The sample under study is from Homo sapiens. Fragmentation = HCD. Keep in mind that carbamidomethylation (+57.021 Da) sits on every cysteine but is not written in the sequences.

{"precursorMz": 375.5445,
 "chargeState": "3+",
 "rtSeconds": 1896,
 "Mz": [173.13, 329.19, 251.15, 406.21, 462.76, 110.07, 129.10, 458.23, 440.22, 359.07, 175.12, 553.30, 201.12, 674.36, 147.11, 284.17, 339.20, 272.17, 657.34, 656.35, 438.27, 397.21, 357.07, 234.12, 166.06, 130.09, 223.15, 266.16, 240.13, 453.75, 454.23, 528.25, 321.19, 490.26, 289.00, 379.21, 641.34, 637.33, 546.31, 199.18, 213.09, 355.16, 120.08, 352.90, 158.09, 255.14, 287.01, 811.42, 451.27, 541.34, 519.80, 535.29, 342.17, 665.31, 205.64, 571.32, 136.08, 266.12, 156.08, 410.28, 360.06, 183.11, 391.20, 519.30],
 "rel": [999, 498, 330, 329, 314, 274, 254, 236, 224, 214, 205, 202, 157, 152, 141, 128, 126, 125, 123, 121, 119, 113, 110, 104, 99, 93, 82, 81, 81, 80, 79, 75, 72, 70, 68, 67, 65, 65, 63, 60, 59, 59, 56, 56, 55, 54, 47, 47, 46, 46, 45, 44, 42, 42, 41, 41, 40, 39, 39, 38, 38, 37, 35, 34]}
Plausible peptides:
* SLLHQYVHK [confident]
PTMs: none; Bond coverage: 7 of 8; Protein's organism: Homo sapiens; Neutral mass: 1123.612 Da
What each peak is:
- imm H, 110.07
- y1-18, 129.10
- y1-17, 130.09
- imm Y, 136.08
- y1, 147.11
- a2, 173.13
- b2-18, 183.11
- b2, 201.12
- y2-18, 266.16
- y2, 284.17
- int LHQ, 379.21
- int QYV, 391.20
- y6(2+), 406.21
- b4, 451.27
- y7(2+), 462.76
- y8(2+), 519.30
- y4, 546.31
- y5-17, 657.34
- y5, 674.36
- y6, 811.42